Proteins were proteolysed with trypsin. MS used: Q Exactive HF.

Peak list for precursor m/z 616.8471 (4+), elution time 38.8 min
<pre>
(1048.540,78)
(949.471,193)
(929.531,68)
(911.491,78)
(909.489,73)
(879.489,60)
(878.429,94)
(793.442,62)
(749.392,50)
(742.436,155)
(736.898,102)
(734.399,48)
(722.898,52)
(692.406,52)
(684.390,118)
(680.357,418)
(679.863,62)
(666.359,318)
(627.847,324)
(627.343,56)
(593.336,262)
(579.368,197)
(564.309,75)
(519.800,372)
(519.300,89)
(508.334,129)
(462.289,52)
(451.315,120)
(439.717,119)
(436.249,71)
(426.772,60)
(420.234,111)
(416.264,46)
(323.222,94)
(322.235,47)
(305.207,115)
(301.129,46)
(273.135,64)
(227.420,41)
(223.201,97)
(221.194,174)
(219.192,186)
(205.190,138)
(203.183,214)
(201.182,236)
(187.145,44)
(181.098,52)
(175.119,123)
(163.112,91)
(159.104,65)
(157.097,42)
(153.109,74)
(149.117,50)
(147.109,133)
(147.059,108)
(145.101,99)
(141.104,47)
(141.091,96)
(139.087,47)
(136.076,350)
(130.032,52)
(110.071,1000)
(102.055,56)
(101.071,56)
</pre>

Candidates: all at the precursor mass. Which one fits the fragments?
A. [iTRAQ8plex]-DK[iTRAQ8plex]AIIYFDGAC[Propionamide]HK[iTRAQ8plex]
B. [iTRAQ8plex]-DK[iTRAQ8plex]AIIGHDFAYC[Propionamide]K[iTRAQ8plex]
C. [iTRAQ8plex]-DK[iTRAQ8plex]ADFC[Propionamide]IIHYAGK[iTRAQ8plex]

Choice C, [iTRAQ8plex]-DK[iTRAQ8plex]ADFC[Propionamide]IIHYAGK[iTRAQ8plex]. Totals of matched b and y ions: 4 for A, 4 for B and 13 for C.

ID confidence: 90%
Peak annotations: 451.315 y1; 508.334 y2; 579.368 y3; 742.436 y4; 879.489 y5; 420.234 b1; 426.772 b2++; 462.289 b3++; 519.800 b4++; 593.336 b5++; 680.357 b6++; 736.898 b7++; 793.442 b8++; 301.129 internal-HY; 110.071 imm H; 136.076 imm Y